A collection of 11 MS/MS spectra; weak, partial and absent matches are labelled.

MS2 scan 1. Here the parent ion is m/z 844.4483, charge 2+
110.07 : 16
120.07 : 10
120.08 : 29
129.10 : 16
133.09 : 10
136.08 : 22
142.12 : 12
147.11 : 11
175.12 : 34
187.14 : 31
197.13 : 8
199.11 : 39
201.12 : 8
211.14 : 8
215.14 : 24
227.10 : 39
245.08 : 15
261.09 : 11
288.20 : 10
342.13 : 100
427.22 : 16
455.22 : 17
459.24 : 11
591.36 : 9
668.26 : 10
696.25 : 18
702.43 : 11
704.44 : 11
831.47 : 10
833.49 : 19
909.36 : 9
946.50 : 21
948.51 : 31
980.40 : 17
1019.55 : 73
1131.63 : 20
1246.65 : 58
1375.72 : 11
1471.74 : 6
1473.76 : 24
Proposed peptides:
#1 ITPEDLADELLW[Trp->Kynurenin]LR 85%
#2 another sequence or form 15%
Theoretical neutral mass: 1686.8829 Da; Bond coverage: 8 of 13; Precursor neutral mass: 1686.882 Da; Order taken from the database: I1-T2, P3-L6, L11-W12
What each peak is:
110.07 : 16 unknown
120.07 : 10 unknown
120.08 : 29 unknown
129.10 : 16 unknown
133.09 : 10 unknown
136.08 : 22 unknown
142.12 : 12 unknown
147.11 : 11 unknown
175.12 : 34 y1+
187.14 : 31 a2+
197.13 : 8 b2-H2O+
199.11 : 39 unknown
201.12 : 8 unknown
211.14 : 8 unknown
215.14 : 24 b2+
227.10 : 39 unknown
245.08 : 15 unknown
261.09 : 11 unknown
288.20 : 10 y2+
342.13 : 100 PED internal
427.22 : 16 unknown
455.22 : 17 unknown
459.24 : 11 unknown
591.36 : 9 y4+
668.26 : 10 unknown
696.25 : 18 unknown
702.43 : 11 unknown
704.44 : 11 y5+
831.47 : 10 unknown
833.49 : 19 y6+
909.36 : 9 unknown
946.50 : 21 unknown
948.51 : 31 y7+
980.40 : 17 unknown
1019.55 : 73 y8+
1131.63 : 20 unknown
1246.65 : 58 unknown
1375.72 : 11 unknown
1471.74 : 6 unknown
1473.76 : 24 y12+

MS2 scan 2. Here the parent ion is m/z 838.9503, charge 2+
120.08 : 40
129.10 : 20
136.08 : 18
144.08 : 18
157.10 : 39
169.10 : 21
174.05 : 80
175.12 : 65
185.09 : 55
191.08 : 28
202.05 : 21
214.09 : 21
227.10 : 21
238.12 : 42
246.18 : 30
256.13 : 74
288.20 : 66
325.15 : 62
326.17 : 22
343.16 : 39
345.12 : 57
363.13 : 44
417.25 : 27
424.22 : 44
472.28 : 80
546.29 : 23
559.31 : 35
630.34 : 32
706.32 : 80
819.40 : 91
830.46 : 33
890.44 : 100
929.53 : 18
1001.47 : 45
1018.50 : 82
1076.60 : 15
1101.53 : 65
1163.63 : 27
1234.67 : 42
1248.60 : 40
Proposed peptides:
#1 SPASVASFVSIASPEVK isolated at M+1 99%
Theoretical neutral mass: 1674.8829 Da; Bond coverage: 12 of 16; Precursor neutral mass: 1675.886 Da (M+1 peak); Order taken from the database: S1-P2, S10-I11, P14-E15, V16-K17
What each peak is:
120.08 : 40 immonium F
129.10 : 20 y1-H2O+
136.08 : 18 unknown
144.08 : 18 unknown
157.10 : 39 a2+
169.10 : 21 PA internal
174.05 : 80 unknown
175.12 : 65 unknown
185.09 : 55 b2+
191.08 : 28 unknown
202.05 : 21 unknown
214.09 : 21 unknown
227.10 : 21 PE internal
238.12 : 42 b3-H2O+
246.18 : 30 y2+
256.13 : 74 b3+
288.20 : 66 unknown
325.15 : 62 b4-H2O+
326.17 : 22 unknown
343.16 : 39 b4+
345.12 : 57 unknown
363.13 : 44 unknown
417.25 : 27 unknown
424.22 : 44 b5-H2O+
472.28 : 80 y4+
546.29 : 23 unknown
559.31 : 35 y5+
630.34 : 32 y6+
706.32 : 80 unknown
819.40 : 91 unknown
830.46 : 33 y8+
890.44 : 100 unknown
929.53 : 18 y9+
1001.47 : 45 unknown
1018.50 : 82 unknown
1076.60 : 15 y10+
1101.53 : 65 unknown
1163.63 : 27 y11+
1234.67 : 42 y12+
1248.60 : 40 unknown

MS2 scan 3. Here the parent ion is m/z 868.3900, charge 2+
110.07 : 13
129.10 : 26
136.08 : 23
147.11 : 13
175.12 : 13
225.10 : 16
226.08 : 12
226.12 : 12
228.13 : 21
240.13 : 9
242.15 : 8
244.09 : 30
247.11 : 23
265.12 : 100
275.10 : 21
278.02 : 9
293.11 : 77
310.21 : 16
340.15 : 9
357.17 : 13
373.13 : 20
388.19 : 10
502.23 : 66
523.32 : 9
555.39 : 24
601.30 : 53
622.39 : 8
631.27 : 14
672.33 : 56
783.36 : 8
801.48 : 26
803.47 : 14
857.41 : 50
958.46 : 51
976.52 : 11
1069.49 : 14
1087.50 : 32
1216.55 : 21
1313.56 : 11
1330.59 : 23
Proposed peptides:
#1 EYINEETGQAVD[Dehydrated]GSNK 35%
#2 EYINEETGQAVDGS[Dehydrated]NK 20%
#3 another sequence or form 45%
The fragments leave the site open.
Precursor neutral mass: 1734.765 Da
What each peak is for the first candidate:
110.07 : 13 unknown
129.10 : 26 y1-H2O+
136.08 : 23 immonium Y
147.11 : 13 y1+
175.12 : 13 unknown
225.10 : 16 unknown
226.08 : 12 NE-H2O internal
226.12 : 12 unknown
228.13 : 21 IN internal
240.13 : 9 unknown
242.15 : 8 unknown
244.09 : 30 NE internal
247.11 : 23 unknown
265.12 : 100 a2+
275.10 : 21 b2-H2O+
278.02 : 9 unknown
293.11 : 77 b2+
310.21 : 16 unknown
340.15 : 9 unknown
357.17 : 13 unknown
373.13 : 20 NEE internal
388.19 : 10 b3-H2O+
502.23 : 66 y5+
523.32 : 9 unknown
555.39 : 24 unknown
601.30 : 53 y6+
622.39 : 8 unknown
631.27 : 14 b5-H2O+
672.33 : 56 y7+
783.36 : 8 y8-NH3+
801.48 : 26 unknown
803.47 : 14 unknown
857.41 : 50 y9+
958.46 : 51 y10+
976.52 : 11 unknown
1069.49 : 14 y11-H2O+
1087.50 : 32 y11+
1216.55 : 21 y12+
1313.56 : 11 b12-H2O+
1330.59 : 23 y13+

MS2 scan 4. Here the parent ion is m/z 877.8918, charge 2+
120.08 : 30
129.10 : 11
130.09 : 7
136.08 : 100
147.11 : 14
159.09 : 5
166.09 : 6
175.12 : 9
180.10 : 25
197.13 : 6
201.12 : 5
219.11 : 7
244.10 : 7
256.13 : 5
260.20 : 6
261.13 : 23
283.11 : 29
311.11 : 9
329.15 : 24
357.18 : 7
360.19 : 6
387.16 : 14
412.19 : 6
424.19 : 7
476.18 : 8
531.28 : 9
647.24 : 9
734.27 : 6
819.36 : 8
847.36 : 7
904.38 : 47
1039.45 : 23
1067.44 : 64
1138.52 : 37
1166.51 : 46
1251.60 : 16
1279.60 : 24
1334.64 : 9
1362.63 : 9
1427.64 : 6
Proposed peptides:
#1 RDDMESLGYVLM[Oxidation]YF 99%
Theoretical neutral mass: 1753.7691 Da; Bond coverage: 10 of 13; Precursor neutral mass: 1753.769 Da; Order taken from the database: R1-D3, M4-E5
What each peak is:
120.08 : 30 immonium F
129.10 : 11 unknown
130.09 : 7 unknown
136.08 : 100 immonium Y
147.11 : 14 unknown
159.09 : 5 unknown
166.09 : 6 y1+
175.12 : 9 unknown
180.10 : 25 unknown
197.13 : 6 unknown
201.12 : 5 SL internal
219.11 : 7 unknown
244.10 : 7 unknown
256.13 : 5 unknown
260.20 : 6 unknown
261.13 : 23 LM[Oxidation] internal
283.11 : 29 M[Oxidation]Y-CO internal
311.11 : 9 M[Oxidation]Y internal
329.15 : 24 y2+
357.18 : 7 unknown
360.19 : 6 VLM[Oxidation] internal
387.16 : 14 b3+
412.19 : 6 y3-CH4SO+
424.19 : 7 b7++
476.18 : 8 y3+
531.28 : 9 unknown
647.24 : 9 b5+
734.27 : 6 b6+
819.36 : 8 a7+
847.36 : 7 b7+
904.38 : 47 b8+
1039.45 : 23 a9+
1067.44 : 64 b9+
1138.52 : 37 a10+
1166.51 : 46 b10+
1251.60 : 16 a11+
1279.60 : 24 b11+
1334.64 : 9 unknown
1362.63 : 9 b12-CH4SO+
1427.64 : 6 unknown

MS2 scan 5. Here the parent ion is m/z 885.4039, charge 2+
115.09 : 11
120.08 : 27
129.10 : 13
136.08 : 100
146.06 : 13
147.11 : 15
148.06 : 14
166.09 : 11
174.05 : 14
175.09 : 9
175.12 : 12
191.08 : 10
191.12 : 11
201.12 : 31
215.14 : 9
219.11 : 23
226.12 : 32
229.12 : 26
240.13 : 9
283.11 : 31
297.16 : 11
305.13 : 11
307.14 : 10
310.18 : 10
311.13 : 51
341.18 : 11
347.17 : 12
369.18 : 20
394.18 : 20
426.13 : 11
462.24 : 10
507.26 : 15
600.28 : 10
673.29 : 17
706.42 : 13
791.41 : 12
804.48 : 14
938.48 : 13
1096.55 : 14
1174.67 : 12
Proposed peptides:
#1 M[Oxidation]YDTFSAFGNILSC[Carbamidomethyl]K 90%
Theoretical neutral mass: 1768.7800 Da; Bond coverage: 8 of 14; Precursor neutral mass: 1768.793 Da; Order taken from the database: M1-D3, T4-F5, S6-A7, G9-I11
What each peak is:
115.09 : 11 unknown
120.08 : 27 immonium F
129.10 : 13 y1-H2O+
136.08 : 100 immonium Y
146.06 : 13 unknown
147.11 : 15 y1+
148.06 : 14 unknown
166.09 : 11 unknown
174.05 : 14 unknown
175.09 : 9 unknown
175.12 : 12 unknown
191.08 : 10 unknown
191.12 : 11 unknown
201.12 : 31 unknown
215.14 : 9 unknown
219.11 : 23 unknown
226.12 : 32 unknown
229.12 : 26 unknown
240.13 : 9 unknown
283.11 : 31 a2+
297.16 : 11 unknown
305.13 : 11 unknown
307.14 : 10 y2+
310.18 : 10 unknown
311.13 : 51 unknown
341.18 : 11 unknown
347.17 : 12 unknown
369.18 : 20 unknown
394.18 : 20 y3+
426.13 : 11 b3+
462.24 : 10 unknown
507.26 : 15 y4+
600.28 : 10 unknown
673.29 : 17 unknown
706.42 : 13 unknown
791.41 : 12 y7+
804.48 : 14 unknown
938.48 : 13 y8+
1096.55 : 14 y10+
1174.67 : 12 unknown

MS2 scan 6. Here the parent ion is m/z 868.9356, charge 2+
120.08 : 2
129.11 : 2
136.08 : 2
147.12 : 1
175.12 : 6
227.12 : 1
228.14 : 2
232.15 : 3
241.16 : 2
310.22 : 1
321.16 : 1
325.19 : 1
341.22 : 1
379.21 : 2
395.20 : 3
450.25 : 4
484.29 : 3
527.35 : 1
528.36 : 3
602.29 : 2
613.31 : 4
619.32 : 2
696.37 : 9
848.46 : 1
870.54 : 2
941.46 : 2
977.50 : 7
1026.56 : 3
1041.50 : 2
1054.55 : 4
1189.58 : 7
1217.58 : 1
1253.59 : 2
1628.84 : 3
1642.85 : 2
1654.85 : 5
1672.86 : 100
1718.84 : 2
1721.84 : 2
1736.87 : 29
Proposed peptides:
#1 [Formyl]-VLSRPDASSLPTM[Oxidation]YR 30%
#2 another sequence or form 70%
Precursor neutral mass: 1735.857 Da
What each peak is:
120.08 : 2 unknown
129.11 : 2 unknown
136.08 : 2 unknown
147.12 : 1 unknown
175.12 : 6 unknown
227.12 : 1 unknown
228.14 : 2 unknown
232.15 : 3 unknown
241.16 : 2 unknown
310.22 : 1 unknown
321.16 : 1 unknown
325.19 : 1 unknown
341.22 : 1 unknown
379.21 : 2 unknown
395.20 : 3 unknown
450.25 : 4 unknown
484.29 : 3 b4+
527.35 : 1 unknown
528.36 : 3 unknown
602.29 : 2 unknown
613.31 : 4 unknown
619.32 : 2 y5-CH4SO+
696.37 : 9 b6+
848.46 : 1 unknown
870.54 : 2 unknown
941.46 : 2 b9+
977.50 : 7 y9-CH4SO+
1026.56 : 3 a10+
1041.50 : 2 y9+
1054.55 : 4 b10+
1189.58 : 7 y11-CH4SO+
1217.58 : 1 unknown
1253.59 : 2 y11+
1628.84 : 3 unknown
1642.85 : 2 unknown
1654.85 : 5 unknown
1672.86 : 100 unknown
1718.84 : 2 unknown
1721.84 : 2 unknown
1736.87 : 29 precursor+

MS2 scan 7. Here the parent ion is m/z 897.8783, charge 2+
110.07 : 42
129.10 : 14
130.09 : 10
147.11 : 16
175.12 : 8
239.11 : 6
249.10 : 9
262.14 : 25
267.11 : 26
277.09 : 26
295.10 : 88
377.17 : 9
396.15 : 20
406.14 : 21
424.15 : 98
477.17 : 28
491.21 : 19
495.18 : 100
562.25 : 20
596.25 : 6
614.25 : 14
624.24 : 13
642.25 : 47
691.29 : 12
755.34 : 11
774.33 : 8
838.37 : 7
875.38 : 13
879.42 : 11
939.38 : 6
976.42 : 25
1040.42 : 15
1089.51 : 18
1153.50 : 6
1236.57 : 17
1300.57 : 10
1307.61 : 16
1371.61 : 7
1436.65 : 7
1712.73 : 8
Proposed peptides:
#1 [Formyl]-EHEAFLTTM[Oxidation]EANDDK 90%
Theoretical neutral mass: 1793.7414 Da; Bond coverage: 12 of 14; Precursor neutral mass: 1793.742 Da; Order taken from the database: E1-H2, T8-M9
What each peak is:
110.07 : 42 immonium H
129.10 : 14 y1-H2O+
130.09 : 10 y1-NH3+
147.11 : 16 y1+
175.12 : 8 unknown
239.11 : 6 unknown
249.10 : 9 unknown
262.14 : 25 y2+
267.11 : 26 a2+
277.09 : 26 b2-H2O+
295.10 : 88 b2+
377.17 : 9 y3+
396.15 : 20 a3+
406.14 : 21 b3-H2O+
424.15 : 98 b3+
477.17 : 28 b4-H2O+
491.21 : 19 y4+
495.18 : 100 b4+
562.25 : 20 y5+
596.25 : 6 unknown
614.25 : 14 a5+
624.24 : 13 b5-H2O+
642.25 : 47 b5+
691.29 : 12 y6+
755.34 : 11 b6+
774.33 : 8 y7-CH4SO+
838.37 : 7 b7-H2O+
875.38 : 13 y8-CH4SO+
879.42 : 11 unknown
939.38 : 6 y8+
976.42 : 25 y9-CH4SO+
1040.42 : 15 y9+
1089.51 : 18 y10-CH4SO+
1153.50 : 6 y10+
1236.57 : 17 y11-CH4SO+
1300.57 : 10 y11+
1307.61 : 16 y12-CH4SO+
1371.61 : 7 y12+
1436.65 : 7 y13-CH4SO+
1712.73 : 8 unknown

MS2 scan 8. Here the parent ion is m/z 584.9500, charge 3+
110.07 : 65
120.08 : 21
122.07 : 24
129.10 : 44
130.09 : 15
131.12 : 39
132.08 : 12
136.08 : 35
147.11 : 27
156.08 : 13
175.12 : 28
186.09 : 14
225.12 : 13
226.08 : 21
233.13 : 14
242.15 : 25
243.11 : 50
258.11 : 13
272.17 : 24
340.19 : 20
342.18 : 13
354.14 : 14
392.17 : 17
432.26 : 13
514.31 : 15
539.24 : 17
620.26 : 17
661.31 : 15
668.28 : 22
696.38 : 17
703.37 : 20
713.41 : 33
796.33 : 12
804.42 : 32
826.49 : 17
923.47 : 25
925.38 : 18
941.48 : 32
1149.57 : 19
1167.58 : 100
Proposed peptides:
#1 [Formyl]-HHATYINNLNAAEEK 25%
#2 another sequence or form 75%
Precursor neutral mass: 1751.828 Da
What each peak is:
110.07 : 65 immonium H
120.08 : 21 unknown
122.07 : 24 unknown
129.10 : 44 y1-H2O+
130.09 : 15 y1-NH3+
131.12 : 39 unknown
132.08 : 12 unknown
136.08 : 35 immonium Y
147.11 : 27 y1+
156.08 : 13 unknown
175.12 : 28 unknown
186.09 : 14 unknown
225.12 : 13 unknown
226.08 : 21 unknown
233.13 : 14 unknown
242.15 : 25 unknown
243.11 : 50 unknown
258.11 : 13 unknown
272.17 : 24 unknown
340.19 : 20 unknown
342.18 : 13 unknown
354.14 : 14 unknown
392.17 : 17 unknown
432.26 : 13 unknown
514.31 : 15 unknown
539.24 : 17 unknown
620.26 : 17 b5-H2O+
661.31 : 15 y6+
668.28 : 22 unknown
696.38 : 17 unknown
703.37 : 20 unknown
713.41 : 33 unknown
796.33 : 12 unknown
804.42 : 32 unknown
826.49 : 17 unknown
923.47 : 25 unknown
925.38 : 18 unknown
941.48 : 32 unknown
1149.57 : 19 unknown
1167.58 : 100 unknown

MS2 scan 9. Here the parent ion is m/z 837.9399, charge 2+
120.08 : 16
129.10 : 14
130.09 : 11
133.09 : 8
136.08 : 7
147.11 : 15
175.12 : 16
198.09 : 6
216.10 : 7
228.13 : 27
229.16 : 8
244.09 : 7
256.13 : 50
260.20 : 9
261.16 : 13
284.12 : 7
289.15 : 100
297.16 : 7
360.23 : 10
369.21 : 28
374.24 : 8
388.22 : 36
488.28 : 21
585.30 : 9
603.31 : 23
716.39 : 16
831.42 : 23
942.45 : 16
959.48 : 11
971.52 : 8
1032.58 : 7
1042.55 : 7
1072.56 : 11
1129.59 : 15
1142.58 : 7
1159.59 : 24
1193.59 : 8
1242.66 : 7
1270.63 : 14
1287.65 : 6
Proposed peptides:
#1 [Formyl]-FLVQSLQDLDNNLK 85%
#2 another sequence or form 15%
Theoretical neutral mass: 1673.8625 Da; Bond coverage: 12 of 13; Precursor neutral mass: 1673.865 Da; Order taken from the database: F1-L2
What each peak is:
120.08 : 16 immonium F
129.10 : 14 y1-H2O+
130.09 : 11 y1-NH3+
133.09 : 8 unknown
136.08 : 7 unknown
147.11 : 15 y1+
175.12 : 16 unknown
198.09 : 6 QS-H2O internal
216.10 : 7 QS internal
228.13 : 27 VQ internal
229.16 : 8 unknown
244.09 : 7 QD internal
256.13 : 50 unknown
260.20 : 9 y2+
261.16 : 13 a2+
284.12 : 7 unknown
289.15 : 100 b2+
297.16 : 7 unknown
360.23 : 10 a3+
369.21 : 28 unknown
374.24 : 8 y3+
388.22 : 36 b3+
488.28 : 21 y4+
585.30 : 9 b5-H2O+
603.31 : 23 b5+
716.39 : 16 b6+
831.42 : 23 y7+
942.45 : 16 b8-NH3+
959.48 : 11 b8+
971.52 : 8 unknown
1032.58 : 7 unknown
1042.55 : 7 unknown
1072.56 : 11 b9+
1129.59 : 15 unknown
1142.58 : 7 y10-NH3+
1159.59 : 24 y10+
1193.59 : 8 unknown
1242.66 : 7 unknown
1270.63 : 14 y11-NH3+
1287.65 : 6 y11+

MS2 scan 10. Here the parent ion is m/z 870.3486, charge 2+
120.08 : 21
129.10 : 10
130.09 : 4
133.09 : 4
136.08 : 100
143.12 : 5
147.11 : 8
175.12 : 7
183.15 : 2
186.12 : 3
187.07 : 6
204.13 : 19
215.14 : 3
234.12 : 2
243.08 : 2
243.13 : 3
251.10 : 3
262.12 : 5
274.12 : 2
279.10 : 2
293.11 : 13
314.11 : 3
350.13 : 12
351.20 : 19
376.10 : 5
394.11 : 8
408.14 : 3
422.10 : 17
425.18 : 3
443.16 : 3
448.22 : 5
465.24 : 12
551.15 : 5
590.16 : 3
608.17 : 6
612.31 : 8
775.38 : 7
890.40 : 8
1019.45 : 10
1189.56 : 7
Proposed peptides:
#1 C[Pyro-carbamidomethyl]DYEGLEDYFNFGK 70%
#2 another sequence or form 30%
Precursor neutral mass: 1738.683 Da
What each peak is:
120.08 : 21 immonium F
129.10 : 10 y1-H2O+
130.09 : 4 y1-NH3+
133.09 : 4 unknown
136.08 : 100 immonium Y
143.12 : 5 unknown
147.11 : 8 y1+
175.12 : 7 unknown
183.15 : 2 unknown
186.12 : 3 y2-H2O+
187.07 : 6 EG internal
204.13 : 19 y2+
215.14 : 3 LE-CO internal
234.12 : 2 FN-CO internal
243.08 : 2 unknown
243.13 : 3 LE internal
251.10 : 3 DY-CO internal
262.12 : 5 FN internal
274.12 : 2 unknown
279.10 : 2 DY internal
293.11 : 13 YE internal
314.11 : 3 unknown
350.13 : 12 YEG internal
351.20 : 19 y3+
376.10 : 5 unknown
394.11 : 8 a3+
408.14 : 3 DYE internal
422.10 : 17 b3+
425.18 : 3 YFN internal
443.16 : 3 unknown
448.22 : 5 y4-NH3+
465.24 : 12 y4+
551.15 : 5 b4+
590.16 : 3 b5-H2O+
608.17 : 6 b5+
612.31 : 8 y5+
775.38 : 7 y6+
890.40 : 8 y7+
1019.45 : 10 y8+
1189.56 : 7 y10+

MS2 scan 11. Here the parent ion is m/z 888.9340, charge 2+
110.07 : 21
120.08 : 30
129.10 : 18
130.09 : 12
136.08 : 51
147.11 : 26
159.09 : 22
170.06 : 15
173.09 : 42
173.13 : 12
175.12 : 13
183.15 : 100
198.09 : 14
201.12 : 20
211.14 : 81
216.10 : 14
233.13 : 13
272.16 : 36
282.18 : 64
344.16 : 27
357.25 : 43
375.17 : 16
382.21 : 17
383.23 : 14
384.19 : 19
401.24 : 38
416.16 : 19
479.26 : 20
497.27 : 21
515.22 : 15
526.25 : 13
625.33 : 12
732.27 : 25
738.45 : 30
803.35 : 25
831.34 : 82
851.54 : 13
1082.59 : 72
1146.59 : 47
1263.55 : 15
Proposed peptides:
#1 YDHVC[Carbamidomethyl]GVPYTALPIAT 90%
Theoretical neutral mass: 1775.8553 Da; Bond coverage: 6 of 15; Precursor neutral mass: 1775.853 Da; Order taken from the database: Y1-H3, C5-G6, P8-A11, P13-T16
What each peak is:
110.07 : 21 immonium H
120.08 : 30 unknown
129.10 : 18 unknown
130.09 : 12 unknown
136.08 : 51 immonium Y
147.11 : 26 unknown
159.09 : 22 unknown
170.06 : 15 unknown
173.09 : 42 y2-H2O+
173.13 : 12 unknown
175.12 : 13 unknown
183.15 : 100 unknown
198.09 : 14 unknown
201.12 : 20 unknown
211.14 : 81 unknown
216.10 : 14 unknown
233.13 : 13 unknown
272.16 : 36 unknown
282.18 : 64 ALP internal
344.16 : 27 unknown
357.25 : 43 unknown
375.17 : 16 unknown
382.21 : 17 unknown
383.23 : 14 y4-H2O+
384.19 : 19 unknown
401.24 : 38 y4+
416.16 : 19 b3+
479.26 : 20 unknown
497.27 : 21 unknown
515.22 : 15 b4+
526.25 : 13 unknown
625.33 : 12 unknown
732.27 : 25 b6+
738.45 : 30 unknown
803.35 : 25 a7+
831.34 : 82 b7+
851.54 : 13 unknown
1082.59 : 72 unknown
1146.59 : 47 unknown
1263.55 : 15 b11+

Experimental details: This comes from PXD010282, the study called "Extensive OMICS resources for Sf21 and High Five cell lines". Species in the dataset: Spodoptera frugiperda and Trichoplusia ni. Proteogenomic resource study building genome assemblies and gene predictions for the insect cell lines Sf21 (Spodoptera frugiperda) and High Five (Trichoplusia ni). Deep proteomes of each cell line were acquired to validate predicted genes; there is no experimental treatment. Proteins were digested with trypsin. Peaks come from MaxQuant's processed lists, in which most multiply charged fragments are given as 1+.